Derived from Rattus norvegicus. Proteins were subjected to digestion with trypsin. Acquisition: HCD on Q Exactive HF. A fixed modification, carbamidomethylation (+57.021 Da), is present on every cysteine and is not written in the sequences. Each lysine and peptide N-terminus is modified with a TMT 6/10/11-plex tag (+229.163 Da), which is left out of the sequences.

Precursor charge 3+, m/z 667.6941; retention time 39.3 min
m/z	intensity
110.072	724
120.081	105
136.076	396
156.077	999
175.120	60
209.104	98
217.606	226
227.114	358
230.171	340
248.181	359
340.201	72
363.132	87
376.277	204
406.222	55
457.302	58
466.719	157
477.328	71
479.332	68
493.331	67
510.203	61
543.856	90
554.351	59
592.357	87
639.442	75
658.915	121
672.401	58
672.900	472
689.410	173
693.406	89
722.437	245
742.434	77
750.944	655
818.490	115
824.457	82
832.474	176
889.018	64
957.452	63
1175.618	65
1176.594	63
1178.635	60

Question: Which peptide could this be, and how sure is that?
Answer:
1) INCATSWIHPDTK 99%

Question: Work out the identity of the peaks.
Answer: y(1) 376.277, y(2) 477.328, y(3) 592.357, y(4) 689.410, b(2) 457.302, b(8) 1175.618, H immonium 110.072, cleaved tag 230.171